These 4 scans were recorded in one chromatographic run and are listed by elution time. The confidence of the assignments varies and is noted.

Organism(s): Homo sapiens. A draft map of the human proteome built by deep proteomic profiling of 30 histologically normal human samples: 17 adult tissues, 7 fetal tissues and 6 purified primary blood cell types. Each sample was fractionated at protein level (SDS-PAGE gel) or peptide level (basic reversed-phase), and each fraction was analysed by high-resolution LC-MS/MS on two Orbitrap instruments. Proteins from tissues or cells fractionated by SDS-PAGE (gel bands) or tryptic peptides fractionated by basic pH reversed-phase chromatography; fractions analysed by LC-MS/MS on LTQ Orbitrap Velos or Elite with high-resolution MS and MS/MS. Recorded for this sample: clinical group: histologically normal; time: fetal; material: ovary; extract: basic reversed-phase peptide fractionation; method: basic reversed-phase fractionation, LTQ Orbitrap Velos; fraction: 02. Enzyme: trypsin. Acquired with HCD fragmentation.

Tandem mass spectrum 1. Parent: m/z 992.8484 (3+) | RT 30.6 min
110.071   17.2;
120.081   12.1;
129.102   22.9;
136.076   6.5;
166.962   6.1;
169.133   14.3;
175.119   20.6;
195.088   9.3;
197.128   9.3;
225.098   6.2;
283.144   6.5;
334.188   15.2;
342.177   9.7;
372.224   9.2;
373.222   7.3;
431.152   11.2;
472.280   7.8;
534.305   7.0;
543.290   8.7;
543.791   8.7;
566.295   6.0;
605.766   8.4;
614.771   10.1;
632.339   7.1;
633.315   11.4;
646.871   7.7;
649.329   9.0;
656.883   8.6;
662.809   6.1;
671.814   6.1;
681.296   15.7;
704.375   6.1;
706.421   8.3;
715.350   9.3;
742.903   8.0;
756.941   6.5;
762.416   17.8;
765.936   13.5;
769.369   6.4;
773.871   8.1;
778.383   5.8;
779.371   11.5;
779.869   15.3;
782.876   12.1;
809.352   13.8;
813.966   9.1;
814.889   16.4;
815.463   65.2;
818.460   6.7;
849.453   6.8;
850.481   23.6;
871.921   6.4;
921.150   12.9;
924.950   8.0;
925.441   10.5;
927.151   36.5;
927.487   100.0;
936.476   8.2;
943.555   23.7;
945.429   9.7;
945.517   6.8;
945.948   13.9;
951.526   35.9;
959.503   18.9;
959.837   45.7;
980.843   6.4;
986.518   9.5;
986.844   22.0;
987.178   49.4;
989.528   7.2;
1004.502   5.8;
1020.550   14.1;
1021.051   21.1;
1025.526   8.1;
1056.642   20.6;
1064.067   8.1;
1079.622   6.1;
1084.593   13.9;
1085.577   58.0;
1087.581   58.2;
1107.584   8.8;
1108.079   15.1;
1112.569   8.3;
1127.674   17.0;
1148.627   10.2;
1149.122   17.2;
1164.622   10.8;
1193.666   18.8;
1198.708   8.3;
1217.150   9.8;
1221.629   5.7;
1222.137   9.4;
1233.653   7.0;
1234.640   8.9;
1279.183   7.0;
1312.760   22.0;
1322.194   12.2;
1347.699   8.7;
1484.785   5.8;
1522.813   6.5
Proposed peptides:
  VPHSLDLSSPNMANTVNAALKPLETLSR picked at isotope +1: favoured
  VPHSLDLSSPN(+0.98)MANTVNAALKPLETLSR: outside chance
  VPHSLDLSSPNMAN(+0.98)TVNAALKPLETLSR: outside chance
Annotation, taking the likeliest candidate: 110.071 is immonium H, 169.133 is a2, 175.119 is y1, 197.128 is b2, 334.188 is b3, 472.280 is y8^2, 534.305 is b5, 649.329 is b6, 656.883 is y12^2, 706.421 is y13^2, 756.941 is y14^2, 762.416 is b7, 773.871 is b15-H2O^2, 782.876 is b15^2, 813.966 is y15^2, 815.463 is y7, 849.453 is b8, 924.950 is b18^2, 927.151 is y26^3, 927.487 is y26^3 13C, 936.476 is b9, 943.555 is y8, 959.503 is y27^3, 959.837 is y27^3 13C, 986.518 is precursor-H2O^3, 986.844 is precursor-NH3^3, 987.178 is precursor-NH3^3 13C, 1020.550 is y19^2, 1021.051 is y19^2 13C, 1056.642 is y9, 1064.067 is y20^2, 1107.584 is y21^2, 1108.079 is y21^2 13C, 1127.674 is y10, 1198.708 is y11, 1221.629 is y23^2, 1222.137 is y23^2 13C, 1312.760 is y12

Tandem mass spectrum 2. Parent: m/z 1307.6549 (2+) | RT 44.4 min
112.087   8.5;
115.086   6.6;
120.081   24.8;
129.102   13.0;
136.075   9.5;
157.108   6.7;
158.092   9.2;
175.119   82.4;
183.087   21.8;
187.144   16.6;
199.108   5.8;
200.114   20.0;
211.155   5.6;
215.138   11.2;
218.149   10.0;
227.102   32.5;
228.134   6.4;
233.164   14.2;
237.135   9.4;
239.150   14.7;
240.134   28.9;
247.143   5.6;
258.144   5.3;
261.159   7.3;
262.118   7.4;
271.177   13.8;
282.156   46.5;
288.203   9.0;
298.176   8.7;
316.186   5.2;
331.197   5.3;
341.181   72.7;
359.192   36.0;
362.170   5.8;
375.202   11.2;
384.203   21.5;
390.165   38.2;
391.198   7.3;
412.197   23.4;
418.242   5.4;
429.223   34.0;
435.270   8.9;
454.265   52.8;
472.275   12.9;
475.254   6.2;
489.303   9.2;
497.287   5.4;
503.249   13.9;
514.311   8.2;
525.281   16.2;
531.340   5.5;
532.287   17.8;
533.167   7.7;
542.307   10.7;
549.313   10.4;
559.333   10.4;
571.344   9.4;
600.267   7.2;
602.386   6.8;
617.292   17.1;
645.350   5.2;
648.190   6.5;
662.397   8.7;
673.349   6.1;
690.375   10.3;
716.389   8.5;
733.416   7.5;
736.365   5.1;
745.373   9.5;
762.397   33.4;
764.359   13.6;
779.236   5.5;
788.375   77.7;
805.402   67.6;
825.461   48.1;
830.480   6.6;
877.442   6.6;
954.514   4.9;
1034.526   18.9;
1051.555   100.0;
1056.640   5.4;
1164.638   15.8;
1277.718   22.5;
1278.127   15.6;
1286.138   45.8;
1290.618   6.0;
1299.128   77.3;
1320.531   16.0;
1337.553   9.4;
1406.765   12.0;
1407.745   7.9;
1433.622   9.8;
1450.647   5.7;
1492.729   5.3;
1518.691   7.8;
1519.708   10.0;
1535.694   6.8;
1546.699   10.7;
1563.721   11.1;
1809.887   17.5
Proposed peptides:
  (+43.01)-RVFIMDNC(+57.02)EELIPEYLNFIR: secure
PTMs: carbamylation on the N-terminus and carbamidomethylation on C8
Annotation: 112.087 is immonium R-NH3, 120.081 is immonium F, 136.075 is immonium Y, 157.108 is y1-H2O, 158.092 is y1-NH3, 175.119 is y1, 199.108 is internal PE-CO, 200.114 is b1, 227.102 is internal PE, 228.134 is internal LN, 233.164 is internal FI-CO, 247.143 is internal VF, 261.159 is internal FI, 262.118 is internal NF, 271.177 is y2-NH3, 282.156 is b2-NH3, 288.203 is y2, 375.202 is internal LNF, 390.165 is internal PEY, 391.198 is internal YLN, 418.242 is y3-NH3, 429.223 is b3-NH3, 435.270 is y3, 503.249 is internal IPEY, 531.340 is a4, 532.287 is y4-NH3, 533.167 is internal NC(+57.02)EE, 542.307 is b4-NH3, 549.313 is y4, 559.333 is b4, 617.292 is internal PEYLN, 662.397 is y5, 673.349 is b5-NH3, 690.375 is b5, 764.359 is internal PEYLNF, 788.375 is b6-NH3, 805.402 is b6, 825.461 is y6, 1034.526 is y8-NH3, 1051.555 is y8, 1164.638 is y9, 1277.718 is y10, 1299.128 is precursor-NH3^2, 1320.531 is b10-NH3, 1337.553 is b10, 1406.765 is y11, 1433.622 is b11-NH3, 1450.647 is b11, 1546.699 is b12-NH3, 1563.721 is b12, 1809.887 is y14

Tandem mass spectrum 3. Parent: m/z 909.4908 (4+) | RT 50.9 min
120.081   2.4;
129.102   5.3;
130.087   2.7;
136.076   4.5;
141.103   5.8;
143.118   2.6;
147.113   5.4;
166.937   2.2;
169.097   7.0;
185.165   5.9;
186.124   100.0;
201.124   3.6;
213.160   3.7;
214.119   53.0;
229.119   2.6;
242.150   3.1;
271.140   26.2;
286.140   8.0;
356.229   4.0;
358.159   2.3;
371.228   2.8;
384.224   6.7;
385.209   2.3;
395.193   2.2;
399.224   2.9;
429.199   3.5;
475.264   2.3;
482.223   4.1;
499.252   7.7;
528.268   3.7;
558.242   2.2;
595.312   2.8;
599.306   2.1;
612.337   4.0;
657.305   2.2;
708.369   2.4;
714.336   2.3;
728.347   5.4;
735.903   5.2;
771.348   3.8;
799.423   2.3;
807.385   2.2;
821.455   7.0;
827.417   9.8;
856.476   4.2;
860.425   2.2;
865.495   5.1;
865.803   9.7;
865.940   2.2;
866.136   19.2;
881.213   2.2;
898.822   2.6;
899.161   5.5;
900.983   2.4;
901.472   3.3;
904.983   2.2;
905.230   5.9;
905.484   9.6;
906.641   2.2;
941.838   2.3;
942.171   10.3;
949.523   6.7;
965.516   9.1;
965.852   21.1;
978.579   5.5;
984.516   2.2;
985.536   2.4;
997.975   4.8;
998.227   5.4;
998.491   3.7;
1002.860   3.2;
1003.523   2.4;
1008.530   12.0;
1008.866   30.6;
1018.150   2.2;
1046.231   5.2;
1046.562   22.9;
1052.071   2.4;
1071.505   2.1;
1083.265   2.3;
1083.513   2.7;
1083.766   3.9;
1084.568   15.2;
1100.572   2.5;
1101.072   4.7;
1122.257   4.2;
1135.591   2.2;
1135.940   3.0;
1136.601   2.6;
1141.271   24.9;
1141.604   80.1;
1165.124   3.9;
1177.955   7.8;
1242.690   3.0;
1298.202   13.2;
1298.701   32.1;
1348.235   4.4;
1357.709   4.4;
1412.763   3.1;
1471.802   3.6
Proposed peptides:
  NVGLDIEAEVPAVKDMLEAGILDTYLGKYWAIK: secure
PTMs: none
Annotation: 129.102 is y1-H2O, 130.087 is y1-NH3, 136.076 is immonium Y, 141.103 is internal PA-CO, 147.113 is y1, 169.097 is internal PA, 186.124 is a2, 201.124 is internal LD-CO, 214.119 is b2, 229.119 is internal LD, 242.150 is internal AGI, 271.140 is b3, 286.140 is internal GLD, 356.229 is a4, 358.159 is internal DIE, 384.224 is b4, 385.209 is internal VGLD, 399.224 is internal GLDI, 429.199 is internal DIEA, 482.223 is b5-NH3, 499.252 is b5, 595.312 is b6-NH3, 612.337 is b6, 735.903 is y12^2, 856.476 is y15^2, 865.495 is y7, 865.803 is y23^3, 866.136 is y23^3 13C, 898.822 is y24^3, 899.161 is y24^3 13C, 904.983 is precursor-H2O^4, 905.230 is precursor-NH3^4, 905.484 is precursor-NH3^4 13C, 941.838 is y25^3, 965.516 is y26^3, 965.852 is y26^3 13C, 978.579 is y8, 1008.530 is y27^3, 1008.866 is y27^3 13C, 1046.231 is y28^3, 1084.568 is y29^3, 1100.572 is y19^2, 1101.072 is y19^2 13C, 1122.257 is y30^3, 1141.271 is y31^3, 1141.604 is y31^3 13C, 1242.690 is y10, 1298.202 is y23^2, 1298.701 is y23^2 13C, 1357.709 is y11

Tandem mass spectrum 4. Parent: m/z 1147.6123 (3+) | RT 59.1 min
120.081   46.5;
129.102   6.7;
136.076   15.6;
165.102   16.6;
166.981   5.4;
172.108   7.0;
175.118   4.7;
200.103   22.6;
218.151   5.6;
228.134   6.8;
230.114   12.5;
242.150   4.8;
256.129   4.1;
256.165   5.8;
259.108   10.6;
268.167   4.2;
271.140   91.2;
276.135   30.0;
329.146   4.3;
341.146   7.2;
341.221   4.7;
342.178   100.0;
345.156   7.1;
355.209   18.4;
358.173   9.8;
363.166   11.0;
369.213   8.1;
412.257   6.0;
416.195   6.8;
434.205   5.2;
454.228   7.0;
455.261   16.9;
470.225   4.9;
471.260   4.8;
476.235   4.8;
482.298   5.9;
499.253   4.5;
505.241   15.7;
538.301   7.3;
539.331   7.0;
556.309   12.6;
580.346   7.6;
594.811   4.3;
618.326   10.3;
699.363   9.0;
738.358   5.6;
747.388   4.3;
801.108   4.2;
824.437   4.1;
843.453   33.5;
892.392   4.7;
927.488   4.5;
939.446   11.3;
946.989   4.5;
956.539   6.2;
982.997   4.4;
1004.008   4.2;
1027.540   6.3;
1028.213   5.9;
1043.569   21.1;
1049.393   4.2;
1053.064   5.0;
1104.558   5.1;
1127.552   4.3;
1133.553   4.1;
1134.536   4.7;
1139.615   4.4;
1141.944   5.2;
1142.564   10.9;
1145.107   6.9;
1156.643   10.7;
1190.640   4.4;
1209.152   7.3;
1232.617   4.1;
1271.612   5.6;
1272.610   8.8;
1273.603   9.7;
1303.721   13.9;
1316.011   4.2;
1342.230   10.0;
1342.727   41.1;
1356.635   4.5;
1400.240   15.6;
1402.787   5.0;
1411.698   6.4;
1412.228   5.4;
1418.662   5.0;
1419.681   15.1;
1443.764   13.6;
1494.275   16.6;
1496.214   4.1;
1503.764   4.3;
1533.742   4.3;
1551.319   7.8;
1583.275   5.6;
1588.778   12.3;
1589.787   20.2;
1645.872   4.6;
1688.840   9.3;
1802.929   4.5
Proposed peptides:
  (+43.01)-GVAALTSDPAVQAIVLDTASDVLDKASSLIEEAK: probable
PTMs: carbamylation on the N-terminus
Annotation: 129.102 is y1-H2O, 172.108 is a2, 200.103 is b2, 218.151 is y2, 242.150 is internal VAA, 256.165 is internal AAL, 268.167 is internal PAV, 271.140 is b3, 342.178 is b4, 412.257 is internal VQAI, 455.261 is b5, 476.235 is y4, 538.301 is y10^2, 556.309 is b6, 580.346 is internal PAVQAI, 1141.944 is precursor-NH3^3, 1190.640 is y11, 1303.721 is y12, 1342.230 is y26^2, 1402.787 is y13